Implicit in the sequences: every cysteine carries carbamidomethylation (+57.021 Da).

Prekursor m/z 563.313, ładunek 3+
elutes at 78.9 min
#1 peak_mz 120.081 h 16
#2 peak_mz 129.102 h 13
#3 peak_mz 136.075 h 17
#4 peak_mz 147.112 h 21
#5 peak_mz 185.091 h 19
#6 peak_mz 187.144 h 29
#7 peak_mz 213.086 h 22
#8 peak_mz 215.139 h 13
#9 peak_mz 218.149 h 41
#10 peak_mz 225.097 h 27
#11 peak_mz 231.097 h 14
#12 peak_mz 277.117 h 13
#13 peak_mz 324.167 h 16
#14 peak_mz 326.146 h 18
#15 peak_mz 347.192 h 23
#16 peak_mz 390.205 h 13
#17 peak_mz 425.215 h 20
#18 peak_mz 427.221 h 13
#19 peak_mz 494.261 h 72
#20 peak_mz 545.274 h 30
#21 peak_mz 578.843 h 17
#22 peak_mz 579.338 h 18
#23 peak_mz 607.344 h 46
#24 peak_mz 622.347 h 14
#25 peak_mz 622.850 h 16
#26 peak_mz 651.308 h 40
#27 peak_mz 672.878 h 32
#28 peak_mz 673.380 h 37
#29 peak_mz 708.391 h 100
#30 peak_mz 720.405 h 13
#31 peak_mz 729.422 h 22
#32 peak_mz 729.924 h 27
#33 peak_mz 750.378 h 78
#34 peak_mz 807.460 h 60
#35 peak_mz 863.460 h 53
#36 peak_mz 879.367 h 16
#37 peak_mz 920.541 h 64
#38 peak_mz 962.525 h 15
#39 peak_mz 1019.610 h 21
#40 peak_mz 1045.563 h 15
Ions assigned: 120.081 (immonium F), 129.102 (y1-H2O), 147.112 (y1), 187.144 (internal TL-CO), 213.086 (b2-H2O), 215.139 (internal TL), 218.149 (y2), 225.097 (internal SH), 231.097 (b2), 277.117 (internal FE), 324.167 (internal SHV), 326.146 (internal TSH), 347.192 (y3), 425.215 (internal TSHV), 427.221 (b4-H2O), 494.261 (y4), 578.843 (y10^2+), 607.344 (y5), 651.308 (b6-H2O), 672.878 (y12^2+), 673.380 (y12^2+ isotope), 708.391 (y6), 729.422 (y13^2+), 729.924 (y13^2+ isotope), 750.378 (b7-H2O), 807.460 (y7), 863.460 (b8-H2O), 920.541 (y8), 962.525 (b9-H2O), 1019.610 (y9)
Proposed peptide: ETLTSHVLVTLFEAK
How sure: firm
Modifications: none | Monoisotopic mass: 1686.9192 Da | Explained intensity: 85% | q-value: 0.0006 | Observed mass: 1686.917 Da | Order taken from the database: E1-T2, T4-S5

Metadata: The sample under study is from Lepeophtheirus salmonis. Sample conditions: material: cement (egg string material); time: adult female; extract: SDS-PAGE gel band at 100 kDa. Protease used: trypsin. Spectra from Orbitrap Eclipse, fragmentation method HCD.